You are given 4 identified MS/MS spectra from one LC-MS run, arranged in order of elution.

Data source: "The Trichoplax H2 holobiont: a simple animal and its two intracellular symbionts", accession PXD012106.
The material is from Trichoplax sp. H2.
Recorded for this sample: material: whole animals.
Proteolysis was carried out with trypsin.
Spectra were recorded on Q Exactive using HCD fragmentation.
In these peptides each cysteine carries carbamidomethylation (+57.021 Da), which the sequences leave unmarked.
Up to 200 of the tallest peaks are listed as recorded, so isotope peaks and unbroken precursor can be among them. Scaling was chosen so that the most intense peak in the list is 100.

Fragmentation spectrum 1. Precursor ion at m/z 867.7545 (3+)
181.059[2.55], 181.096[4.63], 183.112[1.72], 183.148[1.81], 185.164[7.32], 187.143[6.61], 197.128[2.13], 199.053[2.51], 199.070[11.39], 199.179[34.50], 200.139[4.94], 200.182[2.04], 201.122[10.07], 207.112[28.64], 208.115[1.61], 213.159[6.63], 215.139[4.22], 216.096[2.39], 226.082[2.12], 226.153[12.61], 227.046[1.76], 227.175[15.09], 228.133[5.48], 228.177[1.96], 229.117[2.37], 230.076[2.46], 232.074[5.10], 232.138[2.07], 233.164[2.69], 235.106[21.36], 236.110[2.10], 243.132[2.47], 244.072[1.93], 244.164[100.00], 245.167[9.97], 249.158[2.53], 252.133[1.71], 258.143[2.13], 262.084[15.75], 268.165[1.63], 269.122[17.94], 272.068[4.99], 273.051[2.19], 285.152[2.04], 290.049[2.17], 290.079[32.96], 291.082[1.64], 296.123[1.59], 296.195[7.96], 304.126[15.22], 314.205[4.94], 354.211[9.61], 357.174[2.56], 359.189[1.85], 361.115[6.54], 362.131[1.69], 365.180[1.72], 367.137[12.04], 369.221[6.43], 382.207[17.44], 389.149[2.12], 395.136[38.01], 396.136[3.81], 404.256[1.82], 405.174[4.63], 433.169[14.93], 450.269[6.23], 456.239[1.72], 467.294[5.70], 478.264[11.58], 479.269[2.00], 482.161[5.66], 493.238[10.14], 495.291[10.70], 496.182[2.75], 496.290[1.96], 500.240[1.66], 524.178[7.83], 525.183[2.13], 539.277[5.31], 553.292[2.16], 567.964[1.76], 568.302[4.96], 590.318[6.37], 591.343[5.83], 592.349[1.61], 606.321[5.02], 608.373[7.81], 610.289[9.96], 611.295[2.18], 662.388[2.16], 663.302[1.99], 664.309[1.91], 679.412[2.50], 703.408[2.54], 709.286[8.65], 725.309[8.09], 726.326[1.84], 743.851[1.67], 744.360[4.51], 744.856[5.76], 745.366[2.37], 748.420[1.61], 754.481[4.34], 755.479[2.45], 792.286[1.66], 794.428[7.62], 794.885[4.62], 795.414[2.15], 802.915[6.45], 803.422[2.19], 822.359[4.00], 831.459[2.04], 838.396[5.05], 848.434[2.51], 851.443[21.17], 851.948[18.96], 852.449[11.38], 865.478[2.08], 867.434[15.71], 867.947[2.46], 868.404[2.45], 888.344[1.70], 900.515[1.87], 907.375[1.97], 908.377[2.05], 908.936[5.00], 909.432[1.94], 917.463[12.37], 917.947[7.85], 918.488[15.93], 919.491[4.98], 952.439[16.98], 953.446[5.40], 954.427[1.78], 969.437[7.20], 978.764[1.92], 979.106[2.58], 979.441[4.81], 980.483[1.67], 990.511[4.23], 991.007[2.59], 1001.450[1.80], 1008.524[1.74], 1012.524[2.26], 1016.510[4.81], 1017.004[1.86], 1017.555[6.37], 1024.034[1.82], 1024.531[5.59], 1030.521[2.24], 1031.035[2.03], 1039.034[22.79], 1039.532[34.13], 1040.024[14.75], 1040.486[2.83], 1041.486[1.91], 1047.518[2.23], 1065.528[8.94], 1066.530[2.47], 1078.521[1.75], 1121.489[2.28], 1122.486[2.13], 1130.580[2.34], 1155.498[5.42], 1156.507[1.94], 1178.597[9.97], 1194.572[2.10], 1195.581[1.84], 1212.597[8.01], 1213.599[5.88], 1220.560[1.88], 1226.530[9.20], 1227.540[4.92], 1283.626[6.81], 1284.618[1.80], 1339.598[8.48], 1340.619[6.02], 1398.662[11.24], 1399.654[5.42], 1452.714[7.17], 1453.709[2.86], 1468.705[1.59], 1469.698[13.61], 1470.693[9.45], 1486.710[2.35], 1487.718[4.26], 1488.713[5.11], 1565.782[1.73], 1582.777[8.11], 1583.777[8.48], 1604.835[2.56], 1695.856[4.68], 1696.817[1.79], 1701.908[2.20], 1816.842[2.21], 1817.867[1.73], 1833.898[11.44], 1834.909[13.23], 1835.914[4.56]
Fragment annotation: 244.164 -> y2 +PK | 359.189 -> y3 +D | 610.289 -> y5 +HN | 725.309 -> y6 +D | 838.396 -> y7 +I | 952.439 -> y8 +N | 1065.528 -> y9 +I | 1212.597 -> y10 +F | 1283.626 -> y11 +A | 1398.662 -> y12 +D | 1469.698 -> y13 +A | 1582.777 -> y14 +L | 1695.856 -> y15 +L | 848.434 -> y15^2+ | 990.511 -> y18^2+ +GNL | 1039.034 -> y19^2+ +P | 235.106 -> b2 +YA | 395.136 -> b3 +C | 524.178 -> b4 +E | 792.286 -> b7 +PGN | 226.153 -> y2-H2O | 1047.518 -> y9-H2O | 1194.572 -> y10-H2O | 1030.521 -> y19-NH3^2+ | 888.344 -> b8-NH3 | 1001.450 -> b9-NH3 | 207.112 -> a2 | 367.137 -> a3 | 496.182 -> a4 | 269.122 -> PGN internal | 285.152 -> GNL internal | 361.115 -> ACE internal | 382.207 -> PGNL internal | 405.174 -> ADAF internal | 456.239 -> INID internal | 482.161 -> DHND internal | 495.291 -> PGNLL internal | 608.373 -> PGNLLL internal | 208.115 -> a2 iso1 | 236.110 -> b2 iso1 | 245.167 -> y2 iso1 | 396.136 -> b3 iso1 | 496.290 -> PGNLL internal iso1 | 525.183 -> b4 iso1 | 611.295 -> y5 iso1 | 953.446 -> y8 iso1 | 991.007 -> y18^2+ iso1 | 1039.532 -> y19^2+ iso1 | 1066.530 -> y9 iso1 | 1195.581 -> y10-H2O iso1 | 1213.599 -> y10 iso1 | 1399.654 -> y12 iso1 | 1470.693 -> y13 iso1 | 1583.777 -> y14 iso1
Peptide call: YACEPGNLLLADAFINIDHNDPK isolated at M+1
Assignment confidence: 99%

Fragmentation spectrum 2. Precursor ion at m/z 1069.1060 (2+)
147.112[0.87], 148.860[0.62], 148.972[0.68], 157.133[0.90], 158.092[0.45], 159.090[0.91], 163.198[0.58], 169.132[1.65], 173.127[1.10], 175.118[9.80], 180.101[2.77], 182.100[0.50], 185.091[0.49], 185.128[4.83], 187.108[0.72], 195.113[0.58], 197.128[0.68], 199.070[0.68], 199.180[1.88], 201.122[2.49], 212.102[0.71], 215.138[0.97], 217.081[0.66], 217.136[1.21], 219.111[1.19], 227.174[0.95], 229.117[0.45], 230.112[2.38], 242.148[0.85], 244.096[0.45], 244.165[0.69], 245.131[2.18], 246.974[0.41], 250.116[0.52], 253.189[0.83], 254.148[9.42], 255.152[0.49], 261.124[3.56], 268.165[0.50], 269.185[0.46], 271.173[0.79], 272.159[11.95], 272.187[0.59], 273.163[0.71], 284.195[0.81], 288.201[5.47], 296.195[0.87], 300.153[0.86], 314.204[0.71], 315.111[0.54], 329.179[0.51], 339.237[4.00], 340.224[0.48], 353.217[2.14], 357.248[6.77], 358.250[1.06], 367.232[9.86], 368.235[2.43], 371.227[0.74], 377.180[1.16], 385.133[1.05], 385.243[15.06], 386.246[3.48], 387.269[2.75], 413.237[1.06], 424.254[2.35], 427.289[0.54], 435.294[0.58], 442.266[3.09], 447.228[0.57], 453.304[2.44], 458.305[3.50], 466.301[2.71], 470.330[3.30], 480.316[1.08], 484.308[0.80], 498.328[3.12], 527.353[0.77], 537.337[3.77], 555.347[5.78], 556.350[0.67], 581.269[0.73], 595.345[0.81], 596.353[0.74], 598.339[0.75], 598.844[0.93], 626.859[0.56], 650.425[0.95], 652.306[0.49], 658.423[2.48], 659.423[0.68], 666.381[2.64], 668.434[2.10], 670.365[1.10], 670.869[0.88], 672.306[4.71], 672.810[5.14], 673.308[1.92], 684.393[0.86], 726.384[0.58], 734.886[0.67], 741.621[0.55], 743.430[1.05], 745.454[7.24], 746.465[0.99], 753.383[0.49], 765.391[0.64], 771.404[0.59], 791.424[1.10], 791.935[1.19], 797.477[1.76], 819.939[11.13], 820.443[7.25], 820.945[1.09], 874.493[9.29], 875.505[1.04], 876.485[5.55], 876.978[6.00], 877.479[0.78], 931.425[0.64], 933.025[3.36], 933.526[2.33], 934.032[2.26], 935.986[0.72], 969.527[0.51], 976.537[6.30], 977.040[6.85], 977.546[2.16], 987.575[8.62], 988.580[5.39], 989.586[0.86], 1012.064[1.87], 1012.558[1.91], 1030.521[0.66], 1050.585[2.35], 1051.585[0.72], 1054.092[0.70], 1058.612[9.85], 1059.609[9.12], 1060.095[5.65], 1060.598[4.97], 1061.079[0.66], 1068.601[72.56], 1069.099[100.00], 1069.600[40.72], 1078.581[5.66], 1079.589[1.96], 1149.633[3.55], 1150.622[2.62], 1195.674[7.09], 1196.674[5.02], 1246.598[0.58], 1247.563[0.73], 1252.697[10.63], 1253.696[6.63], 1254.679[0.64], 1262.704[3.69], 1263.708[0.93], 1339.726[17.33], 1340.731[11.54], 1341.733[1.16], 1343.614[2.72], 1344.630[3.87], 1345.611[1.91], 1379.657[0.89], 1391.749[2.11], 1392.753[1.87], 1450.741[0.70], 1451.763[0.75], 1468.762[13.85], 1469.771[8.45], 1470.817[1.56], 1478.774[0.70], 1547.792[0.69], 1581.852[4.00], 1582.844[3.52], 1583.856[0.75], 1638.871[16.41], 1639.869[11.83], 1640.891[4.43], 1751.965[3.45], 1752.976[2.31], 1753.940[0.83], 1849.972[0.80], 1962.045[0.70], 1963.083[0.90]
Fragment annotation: 175.118 -> y1 +R | 288.201 -> y2 +L | 387.269 -> y3 +V | 458.305 -> y4 +A | 658.423 -> y6 +SL | 745.454 -> y7 +S | 874.493 -> y8 +E | 987.575 -> y9 +I | 1058.612 -> y10 +A | 1195.674 -> y11 +H | 598.339 -> y11^2+ | 1252.697 -> y12 +G | 626.859 -> y12^2+ | 1339.726 -> y13 +S | 670.365 -> y13^2+ | 1468.762 -> y14 +E | 734.886 -> y14^2+ | 1581.852 -> y15 +L | 791.424 -> y15^2+ | 1638.871 -> y16 +G | 819.939 -> y16^2+ | 1751.965 -> y17 +I | 876.485 -> y17^2+ | 933.025 -> y18^2+ +L | 976.537 -> y19^2+ +S | 1012.064 -> y20^2+ +A | 185.128 -> b2 +IA | 272.159 -> b3 +S | 385.243 -> b4 +L | 498.328 -> b5 +I | 555.347 -> b6 +G | 668.434 -> b7 +L | 797.477 -> b8 +E | 1078.581 -> b11 +SGH | 1149.633 -> b12 +A | 1262.704 -> b13 +I | 1391.749 -> b14 +E | 1478.774 -> b15 +S | 158.092 -> y1-NH3 | 271.173 -> y2-NH3 | 1450.741 -> y14-H2O | 726.384 -> y14-NH3^2+ | 254.148 -> b3-H2O | 367.232 -> b4-H2O | 480.316 -> b5-H2O | 537.337 -> b6-H2O | 650.425 -> b7-H2O | 1547.792 -> b16-H2O | 157.133 -> a2 | 244.165 -> a3 | 357.248 -> a4 | 470.330 -> a5 | 527.353 -> a6 | 1050.585 -> a11 | 1060.095 -> parent-NH3^2+ | 1068.601 -> parent^2+ | 173.127 -> SL-CO internal | 199.070 -> ES-H2O internal | 199.180 -> LI-CO internal | 201.122 -> SL internal | 217.081 -> ES internal | 227.174 -> LI internal | 284.195 -> LIG internal | 296.195 -> SLI-H2O internal | 300.153 -> GLE internal | 314.204 -> SLI internal | 371.227 -> SLIG internal | 413.237 -> IGLE internal | 255.152 -> b3-H2O iso1 | 273.163 -> b3 iso1 | 358.250 -> a4 iso1 | 368.235 -> b4-H2O iso1 | 386.246 -> b4 iso1 | 556.350 -> b6 iso1 | 598.844 -> y11^2+ iso1 | 659.423 -> y6 iso1 | 670.869 -> y13^2+ iso1 | 820.443 -> y16^2+ iso1 | 820.945 -> y16^2+ iso2 | 933.526 -> y18^2+ iso1 | 934.032 -> y18^2+ iso2 | 977.040 -> y19^2+ iso1 | 977.546 -> y19^2+ iso2 | 988.580 -> y9 iso1 | 989.586 -> y9 iso2 | 1012.558 -> y20^2+ iso1 | 1051.585 -> a11 iso1 | 1059.609 -> y10 iso1 | 1060.598 -> parent-NH3^2+ iso1 | 1069.099 -> parent^2+ iso1 | 1069.600 -> parent^2+ iso2 | 1079.589 -> b11 iso1 | 1196.674 -> y11 iso1 | 1253.696 -> y12 iso1 | 1263.708 -> b13 iso1 | 1340.731 -> y13 iso1 | 1341.733 -> y13 iso2 | 1392.753 -> b14 iso1 | 1469.771 -> y14 iso1 | 1582.844 -> y15 iso1 | 1583.856 -> y15 iso2 | 1639.869 -> y16 iso1 | 1752.976 -> y17 iso1
Peptide call: IASLIGLESGHAIESSLAVLR isolated at M+1
Assignment confidence: 99%

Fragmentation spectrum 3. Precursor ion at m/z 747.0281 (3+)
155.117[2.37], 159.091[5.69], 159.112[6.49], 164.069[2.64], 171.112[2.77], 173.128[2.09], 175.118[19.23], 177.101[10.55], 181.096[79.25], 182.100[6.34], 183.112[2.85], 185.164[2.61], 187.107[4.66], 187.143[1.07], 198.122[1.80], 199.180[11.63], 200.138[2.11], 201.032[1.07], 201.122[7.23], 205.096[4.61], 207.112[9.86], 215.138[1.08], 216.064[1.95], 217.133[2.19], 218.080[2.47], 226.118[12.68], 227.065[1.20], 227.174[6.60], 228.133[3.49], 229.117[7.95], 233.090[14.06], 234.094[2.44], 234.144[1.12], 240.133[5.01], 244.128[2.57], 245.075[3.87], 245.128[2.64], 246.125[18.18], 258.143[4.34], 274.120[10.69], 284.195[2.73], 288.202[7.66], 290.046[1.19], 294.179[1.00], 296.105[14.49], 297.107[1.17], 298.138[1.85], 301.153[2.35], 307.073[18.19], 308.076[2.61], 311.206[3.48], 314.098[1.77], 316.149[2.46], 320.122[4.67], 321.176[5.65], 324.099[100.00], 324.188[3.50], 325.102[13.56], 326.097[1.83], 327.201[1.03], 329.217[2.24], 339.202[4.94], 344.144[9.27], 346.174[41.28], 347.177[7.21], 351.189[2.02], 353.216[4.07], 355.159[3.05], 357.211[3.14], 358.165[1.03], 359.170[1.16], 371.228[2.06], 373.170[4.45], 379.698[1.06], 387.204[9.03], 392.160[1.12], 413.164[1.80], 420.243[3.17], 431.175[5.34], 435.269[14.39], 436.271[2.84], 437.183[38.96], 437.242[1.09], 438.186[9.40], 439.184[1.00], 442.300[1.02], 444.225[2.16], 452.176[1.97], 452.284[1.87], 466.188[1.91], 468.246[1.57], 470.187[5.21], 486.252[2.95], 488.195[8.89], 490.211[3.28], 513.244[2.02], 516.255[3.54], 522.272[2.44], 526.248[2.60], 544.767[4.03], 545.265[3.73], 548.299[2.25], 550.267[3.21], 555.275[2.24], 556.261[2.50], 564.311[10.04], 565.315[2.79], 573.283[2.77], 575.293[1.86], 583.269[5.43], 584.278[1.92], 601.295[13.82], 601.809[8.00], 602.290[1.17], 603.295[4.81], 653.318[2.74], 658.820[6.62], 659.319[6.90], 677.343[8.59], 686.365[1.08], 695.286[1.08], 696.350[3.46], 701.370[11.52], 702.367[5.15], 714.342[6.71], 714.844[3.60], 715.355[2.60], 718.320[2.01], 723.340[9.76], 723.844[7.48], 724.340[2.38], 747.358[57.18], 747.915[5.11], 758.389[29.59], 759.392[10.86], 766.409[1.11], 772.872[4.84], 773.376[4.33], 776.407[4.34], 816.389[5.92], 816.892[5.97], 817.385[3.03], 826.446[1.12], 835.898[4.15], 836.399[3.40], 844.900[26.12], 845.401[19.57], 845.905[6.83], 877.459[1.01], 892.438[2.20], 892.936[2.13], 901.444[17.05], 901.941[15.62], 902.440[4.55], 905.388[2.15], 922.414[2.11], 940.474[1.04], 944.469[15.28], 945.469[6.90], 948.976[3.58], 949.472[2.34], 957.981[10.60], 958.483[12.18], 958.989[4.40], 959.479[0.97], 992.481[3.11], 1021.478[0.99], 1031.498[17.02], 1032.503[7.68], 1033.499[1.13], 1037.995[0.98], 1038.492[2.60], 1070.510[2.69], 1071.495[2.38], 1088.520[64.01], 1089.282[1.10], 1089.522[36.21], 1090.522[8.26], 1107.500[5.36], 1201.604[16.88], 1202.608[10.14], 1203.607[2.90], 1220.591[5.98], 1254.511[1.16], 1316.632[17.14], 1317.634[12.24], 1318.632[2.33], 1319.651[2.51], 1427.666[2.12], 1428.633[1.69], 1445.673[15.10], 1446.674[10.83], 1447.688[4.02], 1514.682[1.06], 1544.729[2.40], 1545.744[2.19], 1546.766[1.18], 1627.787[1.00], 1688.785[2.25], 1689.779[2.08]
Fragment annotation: 175.118 -> y1 +R | 288.202 -> y2 +I | 435.269 -> y3 +F | 564.311 -> y4 +E | 701.370 -> y5 +H | 351.189 -> y5^2+ | 758.389 -> y6 +G | 379.698 -> y6^2+ | 944.469 -> y7 +W | 1031.498 -> y8 +S | 516.255 -> y8^2+ | 1088.520 -> y9 +G | 544.767 -> y9^2+ | 1201.604 -> y10 +I | 1316.632 -> y11 +D | 658.820 -> y11^2+ | 1445.673 -> y12 +E | 723.340 -> y12^2+ | 1544.729 -> y13 +V | 772.872 -> y13^2+ | 816.389 -> y14^2+ +S | 1688.785 -> y15 +G | 844.900 -> y15^2+ | 901.444 -> y16^2+ +L | 601.295 -> y16^3+ | 957.981 -> y17^2+ +L | 1037.995 -> y18^2+ +C | 324.099 -> b2 +YC | 437.183 -> b3 +L | 550.267 -> b4 +L | 1070.510 -> y9-H2O | 1071.495 -> y9-NH3 | 1427.666 -> y12-H2O | 835.898 -> y15-H2O^2+ | 892.438 -> y16-H2O^2+ | 948.976 -> y17-H2O^2+ | 296.105 -> a2 | 522.272 -> a4 | 159.112 -> SV-CO internal | 171.112 -> LG internal | 187.107 -> SV internal | 199.180 -> LL-CO internal | 201.122 -> VE-CO internal | 226.118 -> GSV-H2O internal | 227.065 -> ED-H2O internal | 227.174 -> LL internal | 229.117 -> VE internal | 240.133 -> LGS-H2O internal | 244.128 -> GSV internal | 245.075 -> ED internal | 246.125 -> CL-CO internal | 258.143 -> LGS internal | 274.120 -> CL internal | 284.195 -> LLG internal | 298.138 -> SVE-H2O internal | 316.149 -> SVE internal | 344.144 -> VED internal | 357.211 -> LGSV internal | 371.228 -> LLGS internal | 373.170 -> GSVE internal | 387.204 -> CLL internal | 431.175 -> SVED internal | 444.225 -> CLLG internal | 159.091 -> imm. W | 297.107 -> a2 iso1 | 325.102 -> b2 iso1 | 436.271 -> y3 iso1 | 438.186 -> b3 iso1 | 545.265 -> y9^2+ iso1 | 565.315 -> y4 iso1 | 659.319 -> y11^2+ iso1 | 702.367 -> y5 iso1 | 723.844 -> y12^2+ iso1 | 724.340 -> y12^2+ iso2 | 759.392 -> y6 iso1 | 773.376 -> y13^2+ iso1 | 816.892 -> y14^2+ iso1 | 836.399 -> y15-H2O^2+ iso1 | 845.401 -> y15^2+ iso1 | 845.905 -> y15^2+ iso2 | 892.936 -> y16-H2O^2+ iso1 | 901.941 -> y16^2+ iso1 | 902.440 -> y16^2+ iso2 | 945.469 -> y7 iso1 | 949.472 -> y17-H2O^2+ iso1 | 958.483 -> y17^2+ iso1 | 958.989 -> y17^2+ iso2 | 1032.503 -> y8 iso1 | 1033.499 -> y8 iso2 | 1038.492 -> y18^2+ iso1 | 1089.522 -> y9 iso1 | 1090.522 -> y9 iso2 | 1202.608 -> y10 iso1 | 1203.607 -> y10 iso2 | 1317.634 -> y11 iso1 | 1318.632 -> y11 iso2 | 1446.674 -> y12 iso1 | 1447.688 -> y12 iso2 | 1545.744 -> y13 iso1 | 1689.779 -> y15 iso1
Peptide call: YCLLGSVEDIGSWGHEFIR isolated at M+1
Assignment confidence: 99%

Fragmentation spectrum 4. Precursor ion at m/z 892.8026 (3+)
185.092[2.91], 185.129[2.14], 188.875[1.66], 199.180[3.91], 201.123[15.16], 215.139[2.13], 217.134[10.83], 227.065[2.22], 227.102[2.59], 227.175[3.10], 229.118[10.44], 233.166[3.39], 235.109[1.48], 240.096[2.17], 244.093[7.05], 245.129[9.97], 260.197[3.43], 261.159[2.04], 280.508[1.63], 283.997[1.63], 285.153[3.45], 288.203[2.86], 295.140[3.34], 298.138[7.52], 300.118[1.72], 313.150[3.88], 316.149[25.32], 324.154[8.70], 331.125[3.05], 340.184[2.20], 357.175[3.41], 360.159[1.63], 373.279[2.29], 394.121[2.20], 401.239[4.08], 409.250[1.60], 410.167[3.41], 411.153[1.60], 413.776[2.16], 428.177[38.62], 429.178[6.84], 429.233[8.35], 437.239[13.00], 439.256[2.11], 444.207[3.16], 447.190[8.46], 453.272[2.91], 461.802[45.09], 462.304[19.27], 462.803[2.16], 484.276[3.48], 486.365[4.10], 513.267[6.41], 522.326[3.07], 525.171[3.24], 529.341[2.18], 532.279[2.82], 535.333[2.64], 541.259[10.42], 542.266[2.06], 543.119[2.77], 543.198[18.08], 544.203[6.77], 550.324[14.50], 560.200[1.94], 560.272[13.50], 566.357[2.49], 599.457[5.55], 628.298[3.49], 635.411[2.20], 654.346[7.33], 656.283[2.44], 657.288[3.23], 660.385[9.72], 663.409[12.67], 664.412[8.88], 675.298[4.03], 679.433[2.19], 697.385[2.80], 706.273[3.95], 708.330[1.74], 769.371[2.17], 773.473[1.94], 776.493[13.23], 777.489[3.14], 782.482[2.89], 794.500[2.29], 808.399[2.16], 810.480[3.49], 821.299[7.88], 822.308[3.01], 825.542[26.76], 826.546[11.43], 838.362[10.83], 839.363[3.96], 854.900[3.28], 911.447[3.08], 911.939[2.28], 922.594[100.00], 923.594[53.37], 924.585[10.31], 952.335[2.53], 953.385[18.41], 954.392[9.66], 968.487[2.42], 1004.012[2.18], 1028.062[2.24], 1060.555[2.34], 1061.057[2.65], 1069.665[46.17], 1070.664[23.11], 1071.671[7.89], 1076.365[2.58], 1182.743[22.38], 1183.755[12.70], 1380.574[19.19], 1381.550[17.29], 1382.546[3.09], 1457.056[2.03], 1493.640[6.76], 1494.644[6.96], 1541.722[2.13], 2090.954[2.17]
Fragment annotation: 260.197 -> y2 +LK | 373.279 -> y3 +L | 486.365 -> y4 +L | 825.542 -> y7 +PEL | 922.594 -> y8 +P | 461.802 -> y8^2+ | 1069.665 -> y9 +F | 535.333 -> y9^2+ | 1182.743 -> y10 +I | 201.123 -> b2 +LS | 316.149 -> b3 +D | 429.233 -> b4 +L | 560.272 -> b5 +M | 675.298 -> b6 +D | 838.362 -> b7 +Y | 953.385 -> b8 +D | 1380.574 -> b12 | 1493.640 -> b13 +I | 298.138 -> b3-H2O | 657.288 -> b6-H2O | 401.239 -> a4 | 532.279 -> a5 | 185.092 -> PS internal | 199.180 -> II-CO internal | 217.134 -> LM-CO internal | 227.102 -> PE internal | 227.175 -> II internal | 229.118 -> DL internal | 233.166 -> IF-CO internal | 244.093 -> QD internal | 245.129 -> LM internal | 261.159 -> IF internal | 295.140 -> PSQ-H2O internal | 300.118 -> DPS internal | 313.150 -> PSQ internal | 324.154 -> PPE internal | 331.125 -> SQD internal | 340.184 -> PEL internal | 357.175 -> QDI internal | 360.159 -> DLM internal | 394.121 -> DYD internal | 428.177 -> DPSQ internal | 437.239 -> PPEL internal | 444.207 -> SQDI internal | 447.190 -> SDLM internal | 453.272 -> PELL internal | 541.259 -> PSQDI internal | 550.324 -> PPELL internal | 654.346 -> PSQDII internal | 663.409 -> PPELLL internal | 679.433 -> PELLLL internal | 429.178 -> DPSQ internal iso1 | 462.304 -> y8^2+ iso1 | 462.803 -> y8^2+ iso2 | 542.266 -> PSQDI internal iso1 | 664.412 -> PPELLL internal iso1 | 826.546 -> y7 iso1 | 839.363 -> b7 iso1 | 923.594 -> y8 iso1 | 954.392 -> b8 iso1 | 1070.664 -> y9 iso1 | 1071.671 -> y9 iso2 | 1183.755 -> y10 iso1 | 1494.644 -> b13 iso1
Peptide call: LSDLMDYDPSQDIIFPPELLLLK isolated at M+1
Assignment confidence: 99%